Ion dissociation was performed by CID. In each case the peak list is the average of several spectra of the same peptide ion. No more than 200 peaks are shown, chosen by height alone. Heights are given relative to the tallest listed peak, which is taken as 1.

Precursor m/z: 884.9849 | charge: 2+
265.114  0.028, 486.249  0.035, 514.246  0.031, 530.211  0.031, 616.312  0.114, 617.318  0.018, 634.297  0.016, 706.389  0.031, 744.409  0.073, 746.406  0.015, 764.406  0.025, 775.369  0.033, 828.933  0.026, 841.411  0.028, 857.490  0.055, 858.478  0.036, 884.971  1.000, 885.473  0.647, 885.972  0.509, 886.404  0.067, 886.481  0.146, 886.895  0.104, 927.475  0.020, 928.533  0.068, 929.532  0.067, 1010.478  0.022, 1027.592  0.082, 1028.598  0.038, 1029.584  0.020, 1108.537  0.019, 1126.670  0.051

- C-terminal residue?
  R (arginine).

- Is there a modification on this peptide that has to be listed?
  Yes: carbamidomethylation on C13.

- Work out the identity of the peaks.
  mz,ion
486.249,a5
514.246,b5
616.312,y5
617.318,y5 M+1
706.389,y13²⁺
744.409,y6
841.411,b8
857.490,y7
884.971,parent²⁺
885.473,parent²⁺ M+1
885.972,parent²⁺ M+2
886.481,parent²⁺ M+3
928.533,y8
929.532,y8 M+1
1027.592,y9
1028.598,y9 M+1
1126.670,y10

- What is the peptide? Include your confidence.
  #1 LEDGVEVVALKPC(cam)ALR (99%)

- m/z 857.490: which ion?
  m/z 857.490, ion y7, the last 7 residues (LKPCALR), charge 1+.